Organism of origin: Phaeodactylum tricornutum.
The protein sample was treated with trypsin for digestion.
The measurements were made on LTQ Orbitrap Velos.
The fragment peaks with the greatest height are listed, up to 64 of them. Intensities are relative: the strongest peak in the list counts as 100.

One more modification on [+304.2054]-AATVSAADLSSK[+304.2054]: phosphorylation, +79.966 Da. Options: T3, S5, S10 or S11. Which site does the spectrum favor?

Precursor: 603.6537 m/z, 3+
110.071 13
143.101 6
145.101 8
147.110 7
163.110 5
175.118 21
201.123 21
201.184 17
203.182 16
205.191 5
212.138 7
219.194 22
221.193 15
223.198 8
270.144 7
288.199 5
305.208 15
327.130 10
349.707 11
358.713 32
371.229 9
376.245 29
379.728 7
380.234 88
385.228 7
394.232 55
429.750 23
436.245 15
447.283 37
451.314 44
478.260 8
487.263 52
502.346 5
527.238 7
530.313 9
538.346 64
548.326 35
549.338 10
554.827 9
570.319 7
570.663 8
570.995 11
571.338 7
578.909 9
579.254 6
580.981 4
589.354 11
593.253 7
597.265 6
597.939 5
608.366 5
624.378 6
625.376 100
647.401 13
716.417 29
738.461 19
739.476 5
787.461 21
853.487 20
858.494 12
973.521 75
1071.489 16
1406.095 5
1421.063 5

Site assignment: S5 ([+304.2054]-AATVS[+79.9663]AADLSSK[+304.2054]). The modification must be on S5, not on T3, to fit b3 at 548.326 and b4 at 647.401. Ion evidence (y3 at 625.376, y4 at 738.461 and y5 at 853.487) fits S5, not S10. The ion evidence from y2 at 538.346, y3 at 625.376 and y5 at 853.487 matches a modified S5 and not a modification on S11.

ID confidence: very strong
Marked peaks: 201.123 = int(TV), 305.208 = tag ion, 376.245 = b1, 447.283 = b2, 451.314 = y1, 530.313 = b3-H2O, 538.346 = y2, 548.326 = b3, 570.995 = prec-H3PO4^3, 625.376 = y3, 647.401 = b4, 716.417 = b5-H3PO4, 738.461 = y4, 787.461 = b6-H3PO4, 853.487 = y5, 858.494 = b7-H3PO4, 973.521 = b8-H3PO4, 1071.489 = b8